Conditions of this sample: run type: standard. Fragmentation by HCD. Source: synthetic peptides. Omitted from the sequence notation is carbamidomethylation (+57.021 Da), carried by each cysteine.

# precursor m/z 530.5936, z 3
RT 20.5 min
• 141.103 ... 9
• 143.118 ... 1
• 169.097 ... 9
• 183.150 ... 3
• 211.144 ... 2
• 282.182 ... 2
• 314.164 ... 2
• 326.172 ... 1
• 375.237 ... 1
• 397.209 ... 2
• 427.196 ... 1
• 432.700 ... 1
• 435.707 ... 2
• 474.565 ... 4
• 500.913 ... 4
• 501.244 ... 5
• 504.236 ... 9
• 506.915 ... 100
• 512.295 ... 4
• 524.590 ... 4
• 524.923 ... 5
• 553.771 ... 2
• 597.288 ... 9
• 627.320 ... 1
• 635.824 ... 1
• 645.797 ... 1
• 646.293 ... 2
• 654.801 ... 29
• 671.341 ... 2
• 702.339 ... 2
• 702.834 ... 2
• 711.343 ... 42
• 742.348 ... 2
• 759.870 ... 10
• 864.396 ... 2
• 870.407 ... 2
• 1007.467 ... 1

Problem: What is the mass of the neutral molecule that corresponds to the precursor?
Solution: 1588.759 Da; that is (m/z − 1.00728) times 3.

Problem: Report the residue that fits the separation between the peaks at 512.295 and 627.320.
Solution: The residue mass of aspartate (D) is 115.027, which matches the gap of 115.025.

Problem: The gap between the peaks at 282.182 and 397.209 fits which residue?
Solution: gap=115.027; residue=aspartate (D); residue mass=115.027

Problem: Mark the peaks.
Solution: y3 at 375.237; y4 at 512.295; y5 at 627.320; y5++ at 314.164; y6 at 742.348; y7 at 870.407; y7++ at 435.707; y8 at 1007.467; y8++ at 504.236; y9++ at 553.771; y10++ at 597.288; y11++ at 654.801; y12++ at 711.343; y12+++ at 474.565; y13++ at 759.870; y13+++ at 506.915; b2 at 169.097; b3 at 282.182; b4 at 397.209; y7-NH3++ at 427.196; y11-H2O++ at 645.797; y11-NH3++ at 646.293; y12-H2O++ at 702.339; y12-NH3++ at 702.834; a2 at 141.103; p-H2O+++ at 524.590; p-NH3+++ at 524.923; PL-CO internal at 183.150; PL internal at 211.144; PLD internal at 326.172

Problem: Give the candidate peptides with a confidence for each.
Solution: APLDSVHQDDHSLR
Certainty: secure
Could also be: n/a